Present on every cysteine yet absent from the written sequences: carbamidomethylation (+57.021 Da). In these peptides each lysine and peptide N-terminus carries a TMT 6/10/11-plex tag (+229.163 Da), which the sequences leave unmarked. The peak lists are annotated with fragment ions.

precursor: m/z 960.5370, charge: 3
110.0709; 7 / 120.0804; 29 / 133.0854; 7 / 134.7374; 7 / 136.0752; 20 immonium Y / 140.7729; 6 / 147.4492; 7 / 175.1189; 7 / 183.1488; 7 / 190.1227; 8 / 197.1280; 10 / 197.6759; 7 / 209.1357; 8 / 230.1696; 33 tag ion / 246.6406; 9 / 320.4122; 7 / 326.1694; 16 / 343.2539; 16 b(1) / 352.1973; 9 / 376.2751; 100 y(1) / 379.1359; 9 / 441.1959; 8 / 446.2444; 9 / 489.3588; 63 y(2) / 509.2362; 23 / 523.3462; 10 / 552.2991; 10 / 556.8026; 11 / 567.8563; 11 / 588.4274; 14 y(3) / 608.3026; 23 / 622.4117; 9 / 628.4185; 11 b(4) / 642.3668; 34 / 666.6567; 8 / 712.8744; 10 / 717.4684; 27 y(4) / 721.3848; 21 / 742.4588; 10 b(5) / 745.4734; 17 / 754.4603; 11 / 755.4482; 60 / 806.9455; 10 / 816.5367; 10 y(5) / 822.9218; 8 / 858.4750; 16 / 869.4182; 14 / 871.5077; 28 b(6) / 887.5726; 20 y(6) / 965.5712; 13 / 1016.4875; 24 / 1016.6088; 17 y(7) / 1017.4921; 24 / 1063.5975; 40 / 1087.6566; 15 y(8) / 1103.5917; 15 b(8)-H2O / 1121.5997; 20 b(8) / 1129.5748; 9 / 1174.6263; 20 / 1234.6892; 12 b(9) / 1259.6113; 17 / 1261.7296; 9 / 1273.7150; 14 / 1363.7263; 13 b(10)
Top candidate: LVSVNEYSLENTTLAEAVEVLK, high
Monoisotopic mass: 2878.5945 Da
Mass error: -1.8 ppm
Organism: Felis catus
Stretches of unproven order: V2-V4, Y7-S8, N11-L14

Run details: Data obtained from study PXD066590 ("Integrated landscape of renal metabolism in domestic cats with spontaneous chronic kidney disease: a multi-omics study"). Sample origin: Felis catus. The sample: material: kidney cortex. The sample was digested using trypsin. The instrument was Orbitrap Fusion Lumos.